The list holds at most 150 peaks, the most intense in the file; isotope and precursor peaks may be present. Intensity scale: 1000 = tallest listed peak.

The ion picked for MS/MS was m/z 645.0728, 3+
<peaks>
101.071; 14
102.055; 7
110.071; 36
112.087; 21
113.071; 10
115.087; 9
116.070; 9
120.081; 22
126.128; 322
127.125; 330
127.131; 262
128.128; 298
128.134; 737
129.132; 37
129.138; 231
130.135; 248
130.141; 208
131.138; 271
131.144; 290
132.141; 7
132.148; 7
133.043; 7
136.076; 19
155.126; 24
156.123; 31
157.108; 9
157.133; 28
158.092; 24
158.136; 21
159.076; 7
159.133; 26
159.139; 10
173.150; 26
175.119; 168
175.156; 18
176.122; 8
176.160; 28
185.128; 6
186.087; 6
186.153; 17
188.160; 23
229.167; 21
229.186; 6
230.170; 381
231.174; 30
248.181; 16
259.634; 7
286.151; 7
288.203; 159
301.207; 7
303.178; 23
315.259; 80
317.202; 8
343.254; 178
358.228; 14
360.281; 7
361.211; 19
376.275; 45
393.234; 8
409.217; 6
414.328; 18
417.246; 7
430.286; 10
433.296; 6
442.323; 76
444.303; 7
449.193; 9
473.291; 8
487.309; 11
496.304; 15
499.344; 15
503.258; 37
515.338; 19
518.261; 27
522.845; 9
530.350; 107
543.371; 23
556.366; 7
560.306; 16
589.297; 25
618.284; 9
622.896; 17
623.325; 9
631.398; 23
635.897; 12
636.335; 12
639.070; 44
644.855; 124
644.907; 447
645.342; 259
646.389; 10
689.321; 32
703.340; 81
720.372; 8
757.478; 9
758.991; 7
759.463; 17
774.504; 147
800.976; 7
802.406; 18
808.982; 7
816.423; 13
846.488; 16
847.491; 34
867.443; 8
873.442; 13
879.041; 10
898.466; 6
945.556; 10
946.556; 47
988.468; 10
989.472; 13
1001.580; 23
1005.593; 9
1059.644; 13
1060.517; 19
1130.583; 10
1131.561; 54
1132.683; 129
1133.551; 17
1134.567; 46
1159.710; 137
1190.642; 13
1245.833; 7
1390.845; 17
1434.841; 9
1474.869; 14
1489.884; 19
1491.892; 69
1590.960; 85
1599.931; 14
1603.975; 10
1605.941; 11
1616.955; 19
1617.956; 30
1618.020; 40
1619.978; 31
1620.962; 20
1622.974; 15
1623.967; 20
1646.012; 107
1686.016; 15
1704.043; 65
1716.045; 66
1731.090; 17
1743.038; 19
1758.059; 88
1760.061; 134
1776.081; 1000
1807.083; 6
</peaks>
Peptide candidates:
* (tmt)-LVTSK(tmt)GDK(tmt)ELR - confident, 99%
Calculated monoisotopic mass: 1932.1976 Da; Precursor error: -0.6 ppm; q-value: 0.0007; Protein: Fibrinogen alpha chain (FGA, P02671); Species: Homo sapiens; Measured neutral mass: 1932.197 Da; Stretches of unproven order: S4-K5
Fragment annotation:
y1: 175.119
y2: 288.203
y3: 417.246
y4: 774.504
y6: 946.556
y8: 1390.845
y9: 1491.892
y10: 1590.960
b1: 343.254
b2: 442.323
b3: 543.371
b6(2+): 522.845
b7: 1159.710
b8(2+): 758.991
b9: 1646.012
y1-H2O: 157.108
y1-NH3: 158.092
y4-NH3: 757.478
y9-NH3: 1474.869
a1: 315.259
a2: 414.328
a9: 1618.020
parent-H2O(3+): 639.070
imm E: 102.055
imm R-NH3: 112.087
intact tag: 230.170
reporter: 126.128
reporter: 127.125
reporter: 127.131
reporter: 128.128
reporter: 128.134
reporter: 129.132
reporter: 129.138
reporter: 130.135
reporter: 130.141
reporter: 131.138
reporter: 131.144
reporter M+1: 132.141
reporter M+1: 132.148
y1 M+1: 176.122
intact tag M+1: 231.174

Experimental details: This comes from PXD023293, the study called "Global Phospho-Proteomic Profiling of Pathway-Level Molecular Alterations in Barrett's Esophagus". Sample species: Homo sapiens. The sample: material: esophageal biopsy; multiplexed: Barrett's esophagus, paired adjacent normal and non-Barrett's control biopsies. Peptides were produced with trypsin as the protease. MS instrument: Q Exactive HF-X. The peak lists were processed by MaxQuant, which moves fragments of known charge to their 1+ m/z.